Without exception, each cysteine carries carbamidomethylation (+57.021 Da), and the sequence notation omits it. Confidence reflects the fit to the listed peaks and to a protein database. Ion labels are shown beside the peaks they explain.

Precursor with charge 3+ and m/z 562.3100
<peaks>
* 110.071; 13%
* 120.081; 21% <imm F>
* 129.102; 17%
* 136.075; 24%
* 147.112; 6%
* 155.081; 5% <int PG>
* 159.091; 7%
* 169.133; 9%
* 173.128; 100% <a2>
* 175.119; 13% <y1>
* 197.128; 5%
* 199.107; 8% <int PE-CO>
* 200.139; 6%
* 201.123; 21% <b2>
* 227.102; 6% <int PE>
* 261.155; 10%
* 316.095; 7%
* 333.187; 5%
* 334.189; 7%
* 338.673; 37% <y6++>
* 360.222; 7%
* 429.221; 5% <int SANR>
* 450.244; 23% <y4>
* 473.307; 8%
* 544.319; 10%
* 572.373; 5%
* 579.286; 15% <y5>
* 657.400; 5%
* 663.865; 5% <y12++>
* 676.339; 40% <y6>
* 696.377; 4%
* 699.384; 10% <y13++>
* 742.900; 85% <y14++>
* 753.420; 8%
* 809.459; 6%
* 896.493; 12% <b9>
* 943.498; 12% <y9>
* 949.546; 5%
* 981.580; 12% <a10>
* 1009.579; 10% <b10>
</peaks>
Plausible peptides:
1. SLSANRLPGLPEGAFR (0.99)
PTMs: none; Molecular formula: C74H121N23O22; Theoretical neutral mass: 1683.9057 Da; Error: +1.5 ppm; Intensity explained: 72%; Cleavages seen: 9 of 15; Taxon: Homo sapiens; Residues whose order the peaks leave open: S1-L2, N5-L7, P8-G9, G13-F15

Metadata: Sample source (organism): Homo sapiens. The technique used to fragment the peptides was HCD.